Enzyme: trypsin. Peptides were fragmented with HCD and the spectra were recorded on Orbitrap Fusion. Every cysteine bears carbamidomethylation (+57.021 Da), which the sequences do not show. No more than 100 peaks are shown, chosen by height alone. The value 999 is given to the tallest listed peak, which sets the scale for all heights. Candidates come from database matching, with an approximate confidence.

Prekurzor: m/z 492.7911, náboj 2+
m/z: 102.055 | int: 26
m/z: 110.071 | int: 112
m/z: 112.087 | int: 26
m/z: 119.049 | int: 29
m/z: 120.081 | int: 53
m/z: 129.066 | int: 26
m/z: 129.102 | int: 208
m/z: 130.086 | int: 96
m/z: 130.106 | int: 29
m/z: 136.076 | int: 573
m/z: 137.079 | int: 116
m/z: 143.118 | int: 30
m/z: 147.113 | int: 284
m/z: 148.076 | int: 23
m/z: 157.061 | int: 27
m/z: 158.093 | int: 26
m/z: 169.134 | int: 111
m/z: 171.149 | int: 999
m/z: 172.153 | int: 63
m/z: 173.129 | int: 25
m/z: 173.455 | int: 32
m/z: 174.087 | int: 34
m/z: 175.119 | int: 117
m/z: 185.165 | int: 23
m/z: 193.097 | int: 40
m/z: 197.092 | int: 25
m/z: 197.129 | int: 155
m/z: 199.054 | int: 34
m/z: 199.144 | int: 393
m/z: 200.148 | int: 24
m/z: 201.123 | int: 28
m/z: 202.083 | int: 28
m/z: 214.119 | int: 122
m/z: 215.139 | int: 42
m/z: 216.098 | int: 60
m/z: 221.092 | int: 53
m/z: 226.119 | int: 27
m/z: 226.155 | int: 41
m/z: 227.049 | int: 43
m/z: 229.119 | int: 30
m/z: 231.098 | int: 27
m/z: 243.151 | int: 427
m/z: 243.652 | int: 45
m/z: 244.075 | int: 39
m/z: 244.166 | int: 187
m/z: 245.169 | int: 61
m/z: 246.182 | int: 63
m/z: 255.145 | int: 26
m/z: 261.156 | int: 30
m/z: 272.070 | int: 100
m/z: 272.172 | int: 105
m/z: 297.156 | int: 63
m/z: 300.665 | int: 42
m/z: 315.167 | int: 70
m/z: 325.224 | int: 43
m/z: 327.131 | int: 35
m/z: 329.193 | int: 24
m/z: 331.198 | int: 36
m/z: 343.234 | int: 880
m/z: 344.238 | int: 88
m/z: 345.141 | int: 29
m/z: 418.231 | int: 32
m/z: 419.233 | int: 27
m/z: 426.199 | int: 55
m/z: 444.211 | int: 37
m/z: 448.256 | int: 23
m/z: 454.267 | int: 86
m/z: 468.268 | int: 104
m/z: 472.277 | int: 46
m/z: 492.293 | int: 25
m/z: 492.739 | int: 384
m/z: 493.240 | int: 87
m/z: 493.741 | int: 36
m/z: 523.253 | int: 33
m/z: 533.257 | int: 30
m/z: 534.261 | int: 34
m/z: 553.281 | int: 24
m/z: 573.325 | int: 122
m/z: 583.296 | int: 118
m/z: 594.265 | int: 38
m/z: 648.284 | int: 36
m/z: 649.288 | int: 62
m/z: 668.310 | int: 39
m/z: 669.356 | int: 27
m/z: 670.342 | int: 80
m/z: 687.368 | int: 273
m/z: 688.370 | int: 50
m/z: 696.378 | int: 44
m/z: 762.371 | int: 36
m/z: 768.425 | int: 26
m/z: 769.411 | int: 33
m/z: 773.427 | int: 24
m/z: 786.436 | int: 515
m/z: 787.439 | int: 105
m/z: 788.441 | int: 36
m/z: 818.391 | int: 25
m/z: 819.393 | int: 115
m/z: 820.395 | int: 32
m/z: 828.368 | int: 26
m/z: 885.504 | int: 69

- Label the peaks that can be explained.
  y1 +K 147.113
y2 +V 246.182
y3 +P 343.234
y4 +E 472.277
y5 +T 573.325
y6 +N 687.368
y7 +V 786.436
y8 +V 885.504
b2 +VV 199.144
y1-H2O 129.102
y1-NH3 130.086
y3-H2O 325.224
y4-H2O 454.267
y6-H2O 669.356
y6-NH3 670.342
y7-H2O 768.425
y7-NH3 769.411
a2 171.149
internal PV-CO 169.134
internal PV 197.129
internal VN 214.119
internal NT 216.098
internal TE 231.098
internal VNT-H2O 297.156
internal VNT 315.167
internal NTE-H2O 327.131
internal NTE 345.141
internal VNTE 444.211
immonium E 102.055
y1-H2O 13C 130.106
a2 13C 172.153
b2 13C 200.148
y3 13C 344.238
y6 13C 688.370
y7 13C 787.439
y7 13C2 788.441

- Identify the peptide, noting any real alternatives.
  VVVNTEPVK (99%)
Another precursor seems to contribute: YGLDDSSPK [z=2] - b2 221.092, y2 244.166, y3 331.198, y4 418.231, y5 533.257, y6 648.284, y8 818.391